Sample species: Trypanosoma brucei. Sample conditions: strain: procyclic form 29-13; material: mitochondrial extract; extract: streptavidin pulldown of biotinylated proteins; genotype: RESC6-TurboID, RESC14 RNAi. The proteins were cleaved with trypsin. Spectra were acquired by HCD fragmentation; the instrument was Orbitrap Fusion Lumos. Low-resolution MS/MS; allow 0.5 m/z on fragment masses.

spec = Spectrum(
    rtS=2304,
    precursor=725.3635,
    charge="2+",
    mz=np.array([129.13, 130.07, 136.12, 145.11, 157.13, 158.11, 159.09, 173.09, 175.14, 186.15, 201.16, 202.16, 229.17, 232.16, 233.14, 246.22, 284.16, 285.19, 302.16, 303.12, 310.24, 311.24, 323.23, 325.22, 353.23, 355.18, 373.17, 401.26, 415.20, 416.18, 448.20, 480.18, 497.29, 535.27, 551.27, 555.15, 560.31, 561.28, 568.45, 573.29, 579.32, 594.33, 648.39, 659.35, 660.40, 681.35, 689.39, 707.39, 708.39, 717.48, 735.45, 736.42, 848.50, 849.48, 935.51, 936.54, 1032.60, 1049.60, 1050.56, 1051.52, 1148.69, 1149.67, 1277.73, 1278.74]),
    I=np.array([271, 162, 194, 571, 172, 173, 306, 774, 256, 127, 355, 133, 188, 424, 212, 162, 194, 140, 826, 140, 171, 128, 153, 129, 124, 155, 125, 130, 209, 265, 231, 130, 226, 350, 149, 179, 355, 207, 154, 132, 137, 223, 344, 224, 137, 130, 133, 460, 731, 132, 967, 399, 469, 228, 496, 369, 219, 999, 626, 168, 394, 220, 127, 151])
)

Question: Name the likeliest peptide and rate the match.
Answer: TAEVNSLSLSTDGR
Match confidence: near certain

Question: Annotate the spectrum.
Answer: 145.11: a2+, 157.13: y1-H2O+, 158.11: y1-NH3+, 173.09: b2+, 175.14: y1+, 232.16: y2+, 284.16: b3-H2O+, 302.16: b3+, 373.17: a4+, 401.26: b4+, 448.20: y4+, 497.29: b5-H2O+, 535.27: y5+, 648.39: y6+, 735.45: y7+, 736.42: y7+ M+1, 848.50: y8+, 849.48: y8+ M+1, 935.51: y9+, 936.54: y9+ M+1, 1049.60: y10+, 1050.56: y10+ M+1, 1148.69: y11+, 1149.67: y11+ M+1, 1277.73: y12+